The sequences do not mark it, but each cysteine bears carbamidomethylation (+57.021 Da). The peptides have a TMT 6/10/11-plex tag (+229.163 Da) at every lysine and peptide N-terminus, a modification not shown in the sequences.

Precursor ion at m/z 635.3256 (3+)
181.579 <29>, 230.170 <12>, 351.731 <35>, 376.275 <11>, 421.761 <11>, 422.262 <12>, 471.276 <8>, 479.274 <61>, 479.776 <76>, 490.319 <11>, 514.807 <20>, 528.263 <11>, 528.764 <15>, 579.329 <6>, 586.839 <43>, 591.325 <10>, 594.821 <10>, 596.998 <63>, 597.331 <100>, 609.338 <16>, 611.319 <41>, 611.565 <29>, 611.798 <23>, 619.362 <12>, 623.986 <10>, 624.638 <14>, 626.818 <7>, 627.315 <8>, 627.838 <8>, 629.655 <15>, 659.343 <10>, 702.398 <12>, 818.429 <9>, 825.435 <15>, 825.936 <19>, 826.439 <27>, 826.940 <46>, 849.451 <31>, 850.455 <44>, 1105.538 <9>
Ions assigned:
tag ion	230.170
b2 2+	351.731
y1	376.275
b4-H3PO4 2+	421.761
b4-H3PO4 2+ isotope	422.262
b5-H3PO4 2+	479.274
y2	490.319
b5 2+	528.263
y3	619.362
parent-NH3 3+	629.655
y5	849.451
Best match: KDAS(ph)DTEENK (firm, 99%)
Theoretical neutral mass: 1902.9544 Da
Mass error: +0.3 ppm
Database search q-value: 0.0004
Residues whose order the peaks leave open: K1-D2, A3-D5, T6-E7

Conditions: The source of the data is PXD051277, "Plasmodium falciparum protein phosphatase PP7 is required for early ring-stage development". Sample origin: Plasmodium falciparum 3D7. Enzymatic digestion was performed using trypsin. Data were collected with CID fragmentation on Orbitrap Eclipse.